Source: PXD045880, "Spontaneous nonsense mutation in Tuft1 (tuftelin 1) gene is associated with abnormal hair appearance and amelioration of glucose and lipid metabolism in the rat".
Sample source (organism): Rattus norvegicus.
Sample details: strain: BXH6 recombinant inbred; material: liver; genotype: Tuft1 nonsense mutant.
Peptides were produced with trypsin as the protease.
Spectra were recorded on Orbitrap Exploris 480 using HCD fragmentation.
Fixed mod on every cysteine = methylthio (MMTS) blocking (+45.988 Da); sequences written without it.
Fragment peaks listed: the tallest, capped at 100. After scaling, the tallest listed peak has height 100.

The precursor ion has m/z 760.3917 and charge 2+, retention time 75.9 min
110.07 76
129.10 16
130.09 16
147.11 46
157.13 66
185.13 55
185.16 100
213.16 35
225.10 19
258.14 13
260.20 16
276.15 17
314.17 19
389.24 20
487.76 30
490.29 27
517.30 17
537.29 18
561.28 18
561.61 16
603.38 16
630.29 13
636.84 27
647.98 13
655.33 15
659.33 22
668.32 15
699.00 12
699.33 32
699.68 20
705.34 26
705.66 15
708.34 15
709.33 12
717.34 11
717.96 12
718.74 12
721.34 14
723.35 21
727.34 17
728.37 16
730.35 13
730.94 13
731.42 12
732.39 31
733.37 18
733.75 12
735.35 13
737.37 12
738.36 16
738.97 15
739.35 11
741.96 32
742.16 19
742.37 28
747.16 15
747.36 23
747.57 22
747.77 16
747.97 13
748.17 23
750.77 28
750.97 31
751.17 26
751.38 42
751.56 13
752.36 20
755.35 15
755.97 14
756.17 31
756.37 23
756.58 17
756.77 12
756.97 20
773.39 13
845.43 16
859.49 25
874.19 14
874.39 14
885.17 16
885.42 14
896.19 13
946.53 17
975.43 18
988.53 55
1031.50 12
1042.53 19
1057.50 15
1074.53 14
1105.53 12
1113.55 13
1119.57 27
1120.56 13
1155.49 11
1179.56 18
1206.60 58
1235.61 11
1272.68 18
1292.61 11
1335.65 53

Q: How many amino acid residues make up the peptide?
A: 13 residues.

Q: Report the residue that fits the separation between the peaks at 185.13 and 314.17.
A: Gap 129.04: glutamate (E), residue mass 129.04.

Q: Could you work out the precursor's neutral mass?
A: Evaluating 2 × (m/z − 1.00728) gives 1518.769 Da.

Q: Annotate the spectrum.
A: 147.11 -> y1 +K | 260.20 -> y2 +L | 389.24 -> y3 +E | 490.29 -> y4 +T | 731.42 -> y6 +QL | 859.49 -> y7 +Q | 988.53 -> y8 +E | 1119.57 -> y9 +M | 1206.60 -> y10 +S | 1335.65 -> y11 +E | 668.32 -> y11^2+ | 185.13 -> b2 +AI | 314.17 -> b3 +E | 129.10 -> y1-18 | 130.09 -> y1-17 | 659.33 -> y11-18^2+ | 157.13 -> a2 | 751.38 -> parent-18^2+

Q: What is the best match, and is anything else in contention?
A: AIESMEQQLTELK
How sure: 0.99

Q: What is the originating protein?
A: Nucleoprotein TPR (Tpr, F1MA98), residues 1025 to 1037.

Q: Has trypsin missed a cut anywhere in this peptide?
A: No site was missed.

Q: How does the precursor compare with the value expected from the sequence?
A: Taking 760.3873 as the calculated m/z, the error equals +5.8 ppm.

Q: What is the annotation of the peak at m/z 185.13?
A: You are looking at b2 at m/z 185.13, which corresponds to the first 2 residues (AI), charge 1+.